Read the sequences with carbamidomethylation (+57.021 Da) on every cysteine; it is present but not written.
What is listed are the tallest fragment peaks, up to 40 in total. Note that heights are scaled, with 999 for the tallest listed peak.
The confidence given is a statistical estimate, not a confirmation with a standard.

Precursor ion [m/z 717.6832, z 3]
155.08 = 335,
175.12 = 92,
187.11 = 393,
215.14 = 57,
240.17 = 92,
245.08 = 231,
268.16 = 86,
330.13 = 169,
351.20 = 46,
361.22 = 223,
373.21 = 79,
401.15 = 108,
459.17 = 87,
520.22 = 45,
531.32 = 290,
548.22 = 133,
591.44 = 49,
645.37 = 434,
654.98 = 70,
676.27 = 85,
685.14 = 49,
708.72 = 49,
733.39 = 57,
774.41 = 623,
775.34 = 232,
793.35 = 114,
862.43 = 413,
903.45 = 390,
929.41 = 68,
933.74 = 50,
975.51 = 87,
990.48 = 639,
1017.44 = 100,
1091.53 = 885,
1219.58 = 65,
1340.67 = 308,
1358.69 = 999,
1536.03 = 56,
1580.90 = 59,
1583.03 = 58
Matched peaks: 1358.69 y13, 1091.53 y10, 990.48 y9, 774.41 y7, 645.37 y6, 187.11 int. SV, 903.45 y8, 155.08 int. PG, 1340.67 y13-H2O, 531.32 y5, 775.34 b7-H2O, 361.22 y3, 548.22 b5-NH3, 793.35 b7, 401.15 b4-NH3, 175.12 y1, 268.16 int. PGL, 676.27 b6-H2O, 929.41 b9-H2O, 215.14 int. LT
Rank 1: QTMGFEVPGLTSEENGLSVR - 0.90
Modifications: none
Theoretical neutral mass: 2150.0314 Da
Error: -1.7 ppm
Intensity explained: 77%
Backbone bonds with an ion: 9 of 19
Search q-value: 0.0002
Species: Mus musculus
Observed mass: 2150.028 Da
Order not shown by the fragments: Q1-V7, P8-L10, G16-L17, S18-V19

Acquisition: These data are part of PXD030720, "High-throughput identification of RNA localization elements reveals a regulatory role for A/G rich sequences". The sample analysed here came from Mus musculus. Sample details: material: RNA pull-down eluate from differentiated neuronal cell lysate; extract: desthiobiotinylated RNA affinity purification. Proteins were digested with trypsin. The data come from Q Exactive HF. Where isotope peaks gave a fragment's charge, it was converted to its singly charged m/z.